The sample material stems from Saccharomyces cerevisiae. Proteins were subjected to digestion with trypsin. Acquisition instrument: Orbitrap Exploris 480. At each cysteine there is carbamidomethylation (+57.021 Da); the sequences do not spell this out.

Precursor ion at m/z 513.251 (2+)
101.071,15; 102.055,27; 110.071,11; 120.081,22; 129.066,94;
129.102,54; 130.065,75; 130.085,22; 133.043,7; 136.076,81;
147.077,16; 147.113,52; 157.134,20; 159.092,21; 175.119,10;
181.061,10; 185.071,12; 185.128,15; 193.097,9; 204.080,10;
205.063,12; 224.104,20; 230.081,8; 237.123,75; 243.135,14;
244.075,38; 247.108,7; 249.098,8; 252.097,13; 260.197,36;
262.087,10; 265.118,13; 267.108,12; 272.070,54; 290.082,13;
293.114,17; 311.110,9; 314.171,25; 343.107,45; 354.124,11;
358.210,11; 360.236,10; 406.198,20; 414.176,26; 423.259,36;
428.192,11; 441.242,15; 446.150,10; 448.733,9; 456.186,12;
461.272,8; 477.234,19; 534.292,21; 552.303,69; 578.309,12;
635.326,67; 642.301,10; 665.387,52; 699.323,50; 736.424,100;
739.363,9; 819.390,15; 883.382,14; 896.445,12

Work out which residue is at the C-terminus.
Lysine [K].

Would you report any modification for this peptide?
No.

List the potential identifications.
ECAIEYLK - near certain

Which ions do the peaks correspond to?
147.113 [y1]; 260.197 [y2]; 423.259 [y3]; 552.303 [y4]; 665.387 [y5]; 736.424 [y6]; 448.733 [y7++]; 290.082 [b2]; 129.102 [y1-H2O]; 130.085 [y1-NH3]; 534.292 [y4-H2O]; 272.070 [b2-H2O]; 343.107 [b3-H2O]; 456.186 [b4-H2O]; 102.055 [a1]; 262.087 [a2]; 314.171 [internal-AIE]; 406.198 [internal-IEY]; 477.234 [internal-AIEY]; 133.043 [Imm-C(cam)]; 136.076 [Imm-Y]

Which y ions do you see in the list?
y1, y2, y3, y4, y5, y6 and y7.